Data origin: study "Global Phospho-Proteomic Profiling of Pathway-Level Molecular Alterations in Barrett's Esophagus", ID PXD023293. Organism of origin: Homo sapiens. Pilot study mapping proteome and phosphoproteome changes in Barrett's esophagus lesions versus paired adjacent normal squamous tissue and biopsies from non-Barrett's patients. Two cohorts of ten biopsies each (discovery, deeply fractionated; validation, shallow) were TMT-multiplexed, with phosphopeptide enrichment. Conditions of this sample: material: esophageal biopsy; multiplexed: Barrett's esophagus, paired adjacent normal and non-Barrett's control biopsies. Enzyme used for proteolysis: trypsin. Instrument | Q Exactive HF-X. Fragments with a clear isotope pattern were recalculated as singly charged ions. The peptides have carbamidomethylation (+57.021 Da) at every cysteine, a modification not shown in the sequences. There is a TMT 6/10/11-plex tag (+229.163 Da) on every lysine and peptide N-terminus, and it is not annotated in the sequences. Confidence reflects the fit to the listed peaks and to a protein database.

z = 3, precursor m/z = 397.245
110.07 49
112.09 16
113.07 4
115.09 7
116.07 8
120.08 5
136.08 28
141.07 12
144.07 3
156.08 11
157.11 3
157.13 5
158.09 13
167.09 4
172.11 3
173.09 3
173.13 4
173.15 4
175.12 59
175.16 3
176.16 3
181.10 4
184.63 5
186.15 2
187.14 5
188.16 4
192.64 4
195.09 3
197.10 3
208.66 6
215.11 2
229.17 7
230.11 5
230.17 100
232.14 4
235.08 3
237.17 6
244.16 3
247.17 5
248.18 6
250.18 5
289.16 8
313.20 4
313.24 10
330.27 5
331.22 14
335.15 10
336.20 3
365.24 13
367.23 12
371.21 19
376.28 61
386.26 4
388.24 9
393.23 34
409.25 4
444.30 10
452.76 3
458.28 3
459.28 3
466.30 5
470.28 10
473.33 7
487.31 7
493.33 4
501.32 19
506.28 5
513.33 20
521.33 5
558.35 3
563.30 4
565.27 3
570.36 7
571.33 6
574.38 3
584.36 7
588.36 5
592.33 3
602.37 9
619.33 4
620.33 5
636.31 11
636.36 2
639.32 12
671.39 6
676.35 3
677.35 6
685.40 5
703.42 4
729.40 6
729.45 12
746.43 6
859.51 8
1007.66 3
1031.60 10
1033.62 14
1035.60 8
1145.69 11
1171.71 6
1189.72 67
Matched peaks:
175.12 → y1 +R
388.24 → y3 +GR
487.31 → y4 +V
244.16 → y4^2+
588.36 → y5 +T
746.43 → y7 +GT
331.22 → b1 +T
444.30 → b2 +I
501.32 → b3 +G
602.37 → b4 +T
703.42 → b5 +T
859.51 → b7 +VG
157.11 → y1-18
158.09 → y1-17
371.21 → y3-17
470.28 → y4-17
571.33 → y5-17
671.39 → y6-18
336.20 → y6-18^2+
729.40 → y7-17
584.36 → b4-18
685.40 → b5-18
473.33 → a3
574.38 → a4
1189.72 → precursor
313.20 → VGR internal
112.09 → imm. R-17
230.17 → intact tag
Candidate: TIGTTVGRR
P(correct): 99%
Mods: only the fixed ones
Formula: C47[13C]4H93N16[15N]O15
Share of listed intensity explained: 43%
Backbone bonds with an ion: 8 of 8
Organism: Homo sapiens